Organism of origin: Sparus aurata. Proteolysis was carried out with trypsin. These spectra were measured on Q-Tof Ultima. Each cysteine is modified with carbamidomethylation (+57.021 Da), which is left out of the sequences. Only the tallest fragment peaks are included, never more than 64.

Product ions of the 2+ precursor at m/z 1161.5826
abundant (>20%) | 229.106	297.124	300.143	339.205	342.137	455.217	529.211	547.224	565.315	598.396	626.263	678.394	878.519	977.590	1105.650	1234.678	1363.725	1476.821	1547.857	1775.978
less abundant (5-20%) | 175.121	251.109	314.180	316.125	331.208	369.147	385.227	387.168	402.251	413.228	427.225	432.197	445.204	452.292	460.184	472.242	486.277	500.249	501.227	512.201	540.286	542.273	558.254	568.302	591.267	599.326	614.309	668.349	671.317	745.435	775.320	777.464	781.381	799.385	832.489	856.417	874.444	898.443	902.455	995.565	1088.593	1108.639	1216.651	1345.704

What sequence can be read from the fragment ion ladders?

Precursor neutral mass is 2321.151 Da (m/z 1161.5826, charge state 2+).

Series: y; read from: C-terminus; start: water plus a proton (19.018):
y1 175.121: +156.103 = R
y(n) 331.208: +156.087 = perhaps R, or G + V (order unknown)
y(n) 402.251: +71.043 = A
y(n) 565.315: +163.064 = Y
y(n) 678.394: +113.079 = L/I
y(n) 777.464: +99.070 = V
y(n) 878.519: +101.055 = T
y(n) 977.590: +99.071 = V
y(n) 1105.650: +128.060 = Q
y(n) 1234.678: +129.028 = E
y(n) 1363.725: +129.047 = E
y(n) 1476.821: +113.096 = L/I
y(n) 1547.857: +71.036 = A
Whole peptide (MH+) minus the last y ion: 774.30 = a gap (residues unknown)

b series, N-terminal residue first, counted from a proton (1.007):
b(n) 297.124: +296.117 = a gap (residues unknown)
b(n) 460.184: +163.060 = Y
b(n) 547.224: +87.040 = S
b(n) 775.320: +228.096 = perhaps D + L/I, or E + V, or M + P, or N + N (order unknown)

These steps get as far as [296.117 Da]YS[228.096 Da]ALEEQVTVLYA[156.087 Da]R, leaving the gaps open. Mass does not tell L from I, so L stands for either.

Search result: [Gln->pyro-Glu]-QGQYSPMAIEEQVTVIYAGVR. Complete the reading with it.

[Gln->pyro-Glu]-QGQ weighs 296.112, for the gap of 296.117.
PM weighs 228.093, for the gap of 228.096.
GV weighs 156.090, for the gap of 156.087.
Total: 2321.136 Da calculated, 2321.151 Da from the precursor.

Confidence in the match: firm
Ions assigned: 175.121: y1, 229.106: int. PM, 251.109: int. YS, 297.124: b3, 300.143: int. PMA, 314.180: y3-17, 331.208: y3, 385.227: y4-17, 387.168: int. SPMA, 402.251: y4, 413.228: int. PMAI, 432.197: a4, 460.184: b4, 529.211: b5-18, 542.273: int. PMAIE, 547.224: b5, 565.315: y5, 626.263: b6-18, 671.317: int. PMAIEE, 678.394: y6, 775.320: b7, 777.464: y7, 878.519: y8, 977.590: y9, 1088.593: y10-17, 1105.650: y10, 1216.651: y11-18, 1234.678: y11, 1345.704: y12-18, 1363.725: y12, 1476.821: y13, 1547.857: y14, 1775.978: y16